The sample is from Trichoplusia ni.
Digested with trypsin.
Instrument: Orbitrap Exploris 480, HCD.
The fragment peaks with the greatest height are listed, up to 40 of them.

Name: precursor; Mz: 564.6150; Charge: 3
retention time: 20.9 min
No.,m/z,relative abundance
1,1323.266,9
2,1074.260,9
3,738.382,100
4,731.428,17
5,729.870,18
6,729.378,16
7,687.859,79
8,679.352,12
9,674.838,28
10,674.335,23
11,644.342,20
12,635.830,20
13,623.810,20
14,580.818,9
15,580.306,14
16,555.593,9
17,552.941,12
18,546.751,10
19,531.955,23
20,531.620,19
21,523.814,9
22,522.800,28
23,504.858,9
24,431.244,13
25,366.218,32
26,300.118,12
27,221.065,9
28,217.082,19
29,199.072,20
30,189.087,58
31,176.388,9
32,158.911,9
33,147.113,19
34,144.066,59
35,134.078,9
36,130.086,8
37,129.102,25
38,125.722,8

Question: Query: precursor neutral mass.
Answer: Result 1690.823 Da; calc: (m/z − 1.00728) × 3.

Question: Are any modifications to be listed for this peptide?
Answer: None.

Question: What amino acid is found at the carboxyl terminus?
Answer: Lysine (K).

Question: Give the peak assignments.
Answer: y1-H2O (129.10), y1-NH3 (130.09), y1 (147.11), a2 (189.09), b2-H2O (199.07), b2 (217.08), b3-H2O (300.12), y6^2 (366.22), y9^2 (522.80), y11-NH3^2 (635.83), y11^2 (644.34), y12-NH3^2 (679.35), y12^2 (687.86), y13-H2O^2 (729.38), y13-NH3^2 (729.87), y6 (731.43), y13^2 (738.38)

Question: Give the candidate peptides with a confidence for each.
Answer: DTTSQDVVDRRGSQK
Posterior probability: 99%

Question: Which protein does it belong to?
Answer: Titin isoform X1 (LOC113495447, A0A7E5VNR1), residues 3870 to 3884.